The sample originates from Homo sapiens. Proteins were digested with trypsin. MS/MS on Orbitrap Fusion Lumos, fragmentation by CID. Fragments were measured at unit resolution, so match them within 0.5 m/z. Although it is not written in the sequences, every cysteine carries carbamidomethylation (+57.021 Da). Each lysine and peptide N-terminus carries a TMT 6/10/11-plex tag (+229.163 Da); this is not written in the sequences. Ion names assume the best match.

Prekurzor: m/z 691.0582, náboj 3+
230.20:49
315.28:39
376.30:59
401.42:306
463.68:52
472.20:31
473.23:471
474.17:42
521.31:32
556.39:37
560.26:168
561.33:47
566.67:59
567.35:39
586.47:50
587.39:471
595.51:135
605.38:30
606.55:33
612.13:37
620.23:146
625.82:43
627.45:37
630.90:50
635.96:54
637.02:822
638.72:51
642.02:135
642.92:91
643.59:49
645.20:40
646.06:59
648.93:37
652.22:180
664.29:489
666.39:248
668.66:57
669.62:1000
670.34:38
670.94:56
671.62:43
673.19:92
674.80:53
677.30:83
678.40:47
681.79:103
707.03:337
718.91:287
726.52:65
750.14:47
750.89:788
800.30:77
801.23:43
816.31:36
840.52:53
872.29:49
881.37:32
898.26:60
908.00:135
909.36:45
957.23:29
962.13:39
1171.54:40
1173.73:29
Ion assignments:
y(1) +K 376.30
y(2) +P 473.23
y(4)²⁺ +M(ox)T(ph) 401.42
y(5) +P 898.26
y(8)²⁺ +PVK 726.52
b(3) +AYG 521.31
b(4) +V 620.23
b(6) +PV 816.31
b(7) +K 1173.73
b(7)²⁺ 587.39
b(8)²⁺ +P 635.96
y(3)-H3PO4 556.39
y(8)-H3PO4²⁺ 677.30
b(10)-H3PO4²⁺ 750.89
y(2) iso1 474.17
Candidates, best first: {"AYGVPVKPM(ox)T(ph)PK": "99%"}
Modifications: oxidation on M9 and phosphorylation on T10; Formula: C84[13C]12H159N17[15N]3O25PS; Calculated monoisotopic mass: 2070.1557 Da; Intensity explained: 32%; Bond coverage: 7 of 11; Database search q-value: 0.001; Order not fixed by the main ion series: A1-G3, P5-V6, M9-T10